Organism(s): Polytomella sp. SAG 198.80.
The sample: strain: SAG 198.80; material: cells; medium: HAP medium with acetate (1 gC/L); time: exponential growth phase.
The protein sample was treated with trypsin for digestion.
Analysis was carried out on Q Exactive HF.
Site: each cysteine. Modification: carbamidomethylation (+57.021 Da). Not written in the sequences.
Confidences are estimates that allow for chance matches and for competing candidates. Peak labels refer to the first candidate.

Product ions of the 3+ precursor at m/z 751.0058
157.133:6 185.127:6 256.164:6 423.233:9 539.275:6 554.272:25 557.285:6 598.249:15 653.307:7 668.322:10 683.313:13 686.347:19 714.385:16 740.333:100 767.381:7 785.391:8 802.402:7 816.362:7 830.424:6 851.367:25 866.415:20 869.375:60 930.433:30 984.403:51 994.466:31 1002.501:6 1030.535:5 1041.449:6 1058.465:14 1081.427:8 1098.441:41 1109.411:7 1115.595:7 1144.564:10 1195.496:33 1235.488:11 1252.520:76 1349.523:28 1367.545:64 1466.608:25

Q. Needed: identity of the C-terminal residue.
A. R (arginine).

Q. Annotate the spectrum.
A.
y3 423.233
y4 554.272
y5 683.313
y6 740.333
y7 869.375
y8 984.403
y9 1098.441
y10 1195.496
y10^2 598.249
y11 1252.520
y12 1367.545
y13 1466.608
b2 185.127
b3 256.164
b6 557.285
b8 785.391
y7-H2O 851.367
y9-NH3 1081.427
y11-NH3 1235.488
y12-H2O 1349.523
b6-H2O 539.275
b7-H2O 668.322
b8-H2O 767.381
a2 157.133

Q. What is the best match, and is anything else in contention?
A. ALAAETEVVDGPNDEGEMFTR (very strong, 99%)

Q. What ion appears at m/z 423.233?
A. The peak at m/z 423.233 belongs to y3, i.e. the last 3 residues (FTR), charge 1+.

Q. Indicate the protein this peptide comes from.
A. Cytochrome c domain-containing protein (PPAR00522_LOCUS13016, A0A7S0V9L0, Polytomella parva), residues 131 to 151.

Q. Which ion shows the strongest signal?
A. The peak at m/z 740.333 is the ion y6, which here means the last 6 residues (GEMFTR), charge 1+.